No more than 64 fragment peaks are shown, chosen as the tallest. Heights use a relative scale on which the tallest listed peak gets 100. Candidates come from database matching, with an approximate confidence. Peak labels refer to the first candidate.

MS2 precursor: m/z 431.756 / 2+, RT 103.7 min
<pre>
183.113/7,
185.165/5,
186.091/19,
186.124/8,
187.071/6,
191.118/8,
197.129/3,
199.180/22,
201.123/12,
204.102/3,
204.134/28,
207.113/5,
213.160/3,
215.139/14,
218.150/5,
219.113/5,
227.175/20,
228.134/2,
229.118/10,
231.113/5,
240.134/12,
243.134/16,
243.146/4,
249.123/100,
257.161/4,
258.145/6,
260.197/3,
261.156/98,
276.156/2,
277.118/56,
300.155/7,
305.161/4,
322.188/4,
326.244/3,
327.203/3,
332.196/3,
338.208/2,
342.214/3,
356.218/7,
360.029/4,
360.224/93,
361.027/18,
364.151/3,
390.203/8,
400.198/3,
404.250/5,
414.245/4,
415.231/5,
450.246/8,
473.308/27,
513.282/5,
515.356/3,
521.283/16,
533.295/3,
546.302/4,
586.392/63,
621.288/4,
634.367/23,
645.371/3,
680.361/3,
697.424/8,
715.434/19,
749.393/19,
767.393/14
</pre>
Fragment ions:
m/z 204.134: y2+ +GK
m/z 261.156: y3+ +G
m/z 360.224: y4+ +V
m/z 473.308: y5+ +I
m/z 586.392: y6+ +L
m/z 715.434: y7+ +E
m/z 277.118: b2+ +FE
m/z 390.203: b3+ +L
m/z 186.124: y2-H2O+
m/z 243.146: y3-H2O+
m/z 342.214: y4-H2O+
m/z 697.424: y7-H2O+
m/z 249.123: a2+
m/z 185.165: internal-IV-CO
m/z 199.180: internal-LI-CO
m/z 213.160: internal-IV
m/z 227.175: internal-LI
m/z 326.244: internal-LIV
m/z 327.203: internal-IVGG
m/z 338.208: internal-ELI-H2O
m/z 356.218: internal-ELI
Hits: {"FELIVGGK": "99%"}
Molecular formula: C41H67N9O11
Monoisotopic mass: 861.4960 Da
Matched intensity: 65%
Protein's organism: Chlorobaculum tepidum
Order not fixed by the main ion series: G7-K8
Probably co-isolated: LEGLISFEKEK, 3+, precursor 431.57. Ions: b2+ 243.134, y2+ 276.156, b3+ 300.155, y3+ 404.250, y4+ 533.295, y5+ 680.361, y6+ 767.393

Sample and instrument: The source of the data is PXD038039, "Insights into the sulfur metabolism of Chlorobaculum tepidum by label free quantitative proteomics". Sample: Chlorobaculum tepidum TLS. The digest was prepared with trypsin. Method used for fragmentation: HCD.